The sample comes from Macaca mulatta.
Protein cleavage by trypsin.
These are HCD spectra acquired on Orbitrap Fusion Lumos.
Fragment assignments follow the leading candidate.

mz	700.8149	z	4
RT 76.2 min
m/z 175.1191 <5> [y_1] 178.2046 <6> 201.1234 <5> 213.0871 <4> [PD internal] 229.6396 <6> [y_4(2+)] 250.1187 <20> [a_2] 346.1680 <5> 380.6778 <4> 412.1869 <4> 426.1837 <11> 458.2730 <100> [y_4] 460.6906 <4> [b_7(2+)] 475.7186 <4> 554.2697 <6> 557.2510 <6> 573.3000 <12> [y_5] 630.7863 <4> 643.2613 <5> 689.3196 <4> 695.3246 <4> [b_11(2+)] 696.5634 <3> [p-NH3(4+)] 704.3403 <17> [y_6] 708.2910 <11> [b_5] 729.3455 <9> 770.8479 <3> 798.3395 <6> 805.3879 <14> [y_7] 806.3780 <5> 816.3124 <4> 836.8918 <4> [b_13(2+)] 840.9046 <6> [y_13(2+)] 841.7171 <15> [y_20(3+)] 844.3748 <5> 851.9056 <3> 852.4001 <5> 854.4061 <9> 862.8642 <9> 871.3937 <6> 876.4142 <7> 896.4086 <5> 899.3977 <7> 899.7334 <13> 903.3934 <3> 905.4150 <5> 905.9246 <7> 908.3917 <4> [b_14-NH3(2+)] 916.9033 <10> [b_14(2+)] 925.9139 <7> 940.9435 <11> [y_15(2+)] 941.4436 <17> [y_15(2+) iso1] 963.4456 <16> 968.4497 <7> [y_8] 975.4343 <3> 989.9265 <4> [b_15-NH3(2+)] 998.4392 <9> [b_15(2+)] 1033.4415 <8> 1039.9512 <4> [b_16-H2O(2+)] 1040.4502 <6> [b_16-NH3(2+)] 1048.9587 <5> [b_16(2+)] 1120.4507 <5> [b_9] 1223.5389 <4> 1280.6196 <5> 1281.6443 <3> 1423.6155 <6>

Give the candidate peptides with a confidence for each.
{"NYC(cam)RNPDAEIRPWC(cam)YTMDPSVR": 0.99}